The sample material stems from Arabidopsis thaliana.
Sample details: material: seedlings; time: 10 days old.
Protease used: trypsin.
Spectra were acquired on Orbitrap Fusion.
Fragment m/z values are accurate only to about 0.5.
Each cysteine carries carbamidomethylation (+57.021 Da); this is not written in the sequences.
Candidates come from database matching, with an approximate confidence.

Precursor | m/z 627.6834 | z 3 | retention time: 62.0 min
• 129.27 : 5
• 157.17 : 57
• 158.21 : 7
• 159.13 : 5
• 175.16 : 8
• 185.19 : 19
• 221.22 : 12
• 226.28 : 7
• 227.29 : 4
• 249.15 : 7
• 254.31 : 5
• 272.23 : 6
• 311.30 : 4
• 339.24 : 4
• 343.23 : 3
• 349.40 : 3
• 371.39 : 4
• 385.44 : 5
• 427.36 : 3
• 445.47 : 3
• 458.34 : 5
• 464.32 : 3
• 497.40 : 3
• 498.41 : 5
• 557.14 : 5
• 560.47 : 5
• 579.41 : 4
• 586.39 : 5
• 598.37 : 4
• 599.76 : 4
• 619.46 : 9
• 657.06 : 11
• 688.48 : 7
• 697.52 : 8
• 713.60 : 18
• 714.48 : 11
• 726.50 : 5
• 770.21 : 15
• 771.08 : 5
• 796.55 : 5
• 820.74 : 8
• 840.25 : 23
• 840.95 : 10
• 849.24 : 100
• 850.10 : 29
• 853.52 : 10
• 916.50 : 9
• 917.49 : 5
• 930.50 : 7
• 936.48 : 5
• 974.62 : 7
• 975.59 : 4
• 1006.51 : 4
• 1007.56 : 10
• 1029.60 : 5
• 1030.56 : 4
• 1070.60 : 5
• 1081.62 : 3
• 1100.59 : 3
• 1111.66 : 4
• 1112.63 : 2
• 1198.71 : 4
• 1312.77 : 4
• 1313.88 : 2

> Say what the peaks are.
849.24 → y(15)++
157.17 → a(2) or y(1)-H2O
840.25 → y(15)-H2O++
185.19 → b(2)
713.60 → y(12)++
770.21 → y(13)++
714.48 → y(6)
657.06 → y(11)++
820.74 → y(14)++
175.16 → y(1)
974.62 → y(8)
586.39 → y(5)
458.34 → y(4)
1111.66 → y(9)
1312.77 → y(11)
1198.71 → y(10)
975.59 → y(8) isotope
343.23 → b(4)
1112.63 → y(9) isotope
1313.88 → y(11) isotope

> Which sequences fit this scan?
1. AIGTLLNSHFLQQSPVR - 99%